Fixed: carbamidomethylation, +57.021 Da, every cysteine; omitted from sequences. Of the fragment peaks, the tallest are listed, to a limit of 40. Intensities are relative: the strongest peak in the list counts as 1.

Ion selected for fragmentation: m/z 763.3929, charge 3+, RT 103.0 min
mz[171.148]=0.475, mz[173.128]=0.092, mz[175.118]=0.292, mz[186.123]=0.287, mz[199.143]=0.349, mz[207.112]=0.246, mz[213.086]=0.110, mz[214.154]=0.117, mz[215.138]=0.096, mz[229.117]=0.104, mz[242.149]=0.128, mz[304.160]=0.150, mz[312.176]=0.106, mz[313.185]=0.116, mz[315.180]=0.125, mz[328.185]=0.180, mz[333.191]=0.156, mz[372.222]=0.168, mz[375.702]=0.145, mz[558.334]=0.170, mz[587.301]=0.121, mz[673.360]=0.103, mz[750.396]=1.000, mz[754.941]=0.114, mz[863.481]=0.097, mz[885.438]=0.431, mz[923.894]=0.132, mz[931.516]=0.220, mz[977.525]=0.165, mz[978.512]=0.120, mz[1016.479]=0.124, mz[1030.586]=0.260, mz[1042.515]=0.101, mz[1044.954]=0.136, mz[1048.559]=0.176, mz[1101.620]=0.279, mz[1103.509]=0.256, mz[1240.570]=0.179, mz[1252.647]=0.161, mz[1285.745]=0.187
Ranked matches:
* GKFPDATGYVGFANLPNQVHR (confidence 0.90)
Mods: none; Chemical formula: C104H154N30O29; Precursor error: +3.1 ppm; Explained intensity: 37%; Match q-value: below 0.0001; From protein: Zgc:63587 (zgc:63587, A0A671TJX2); Protein positions: 8-28; Residues the ladder does not order: G1-K2, P4-V10, G11-F12, P16-V19
Marked peaks:
175.118	y_1 +R
312.176	y_2 +H
750.396	y_6
375.702	y_6^2+
863.481	y_7 +L
977.525	y_8 +N
1048.559	y_9 +A
1252.647	y_11 +GF
186.123	b_2 +GK
333.191	b_3 +F
315.180	b_3-H2O
207.112	b_4-NH3^2+
Apparently also in the isolation window: VVELMEMSQHSMPDDALQAR (3+, m/z 763.02): b_2 199.143, b_3 328.185, y_5 558.334, y_6 673.360, y_8 885.438, y_9 1016.479, y_10 1103.509, y_11 1240.570

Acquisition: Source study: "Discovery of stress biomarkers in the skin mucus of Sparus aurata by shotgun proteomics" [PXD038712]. Species of origin: Sparus aurata. Sample details: material: skin mucus; treatment: hypoxia. Proteins were cut into peptides with trypsin. The measurements were made on Q Exactive.